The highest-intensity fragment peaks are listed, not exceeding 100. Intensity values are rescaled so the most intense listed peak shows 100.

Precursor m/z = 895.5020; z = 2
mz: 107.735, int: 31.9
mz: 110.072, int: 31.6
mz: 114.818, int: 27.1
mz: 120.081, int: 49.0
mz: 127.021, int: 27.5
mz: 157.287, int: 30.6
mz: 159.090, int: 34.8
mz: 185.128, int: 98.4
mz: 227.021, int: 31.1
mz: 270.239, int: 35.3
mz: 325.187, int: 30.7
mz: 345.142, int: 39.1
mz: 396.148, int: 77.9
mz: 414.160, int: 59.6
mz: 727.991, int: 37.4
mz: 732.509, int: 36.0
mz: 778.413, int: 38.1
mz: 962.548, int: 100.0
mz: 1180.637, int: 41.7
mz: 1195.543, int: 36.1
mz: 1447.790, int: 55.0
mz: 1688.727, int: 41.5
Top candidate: LAASPGLAFLAGYQAALR
Certainty: 90%
Other contenders: none
Modifications: none
Calculated monoisotopic mass: 1788.9887 Da
Error: +0.4 ppm
Residues the ladder does not order: L1-A2, A3-S4, P5-L7, A8-A11, G12-R18
Annotation: 120.081 is Imm-F, 185.128 is b2, 325.187 is b4-H2O, 778.413 is y7, 1180.637 is y11, 1447.790 is y14

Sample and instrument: The peptides result from digestion with trypsin. The instrument in this experiment was Orbitrap Fusion. The software merged each recognised isotope cluster into one peak at charge 1.